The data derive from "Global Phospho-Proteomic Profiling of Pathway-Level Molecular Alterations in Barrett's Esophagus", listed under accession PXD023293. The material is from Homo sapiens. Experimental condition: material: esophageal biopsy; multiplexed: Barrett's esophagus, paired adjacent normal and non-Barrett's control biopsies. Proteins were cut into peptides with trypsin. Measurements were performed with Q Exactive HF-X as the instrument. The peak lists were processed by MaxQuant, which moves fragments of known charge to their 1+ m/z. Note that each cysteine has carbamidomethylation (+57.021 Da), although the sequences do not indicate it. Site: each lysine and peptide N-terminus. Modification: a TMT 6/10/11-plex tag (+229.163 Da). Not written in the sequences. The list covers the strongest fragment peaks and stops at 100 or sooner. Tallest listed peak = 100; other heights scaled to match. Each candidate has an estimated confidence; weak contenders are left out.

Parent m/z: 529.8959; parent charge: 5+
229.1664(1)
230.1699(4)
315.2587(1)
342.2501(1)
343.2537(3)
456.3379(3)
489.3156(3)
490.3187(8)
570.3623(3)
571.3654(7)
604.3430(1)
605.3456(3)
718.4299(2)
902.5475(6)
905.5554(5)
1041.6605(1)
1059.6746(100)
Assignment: FGQGVHHAASQFGKETEK
Confidence in the match: 60%
Could also be: LLALDPMMEQEIEEIRQK with an M+1 precursor (10%)
Different peptides fit this precursor.
Observed mass: 2644.443 Da
Peak labels, taking the likeliest candidate:
mz,ion
230.1699,whole tag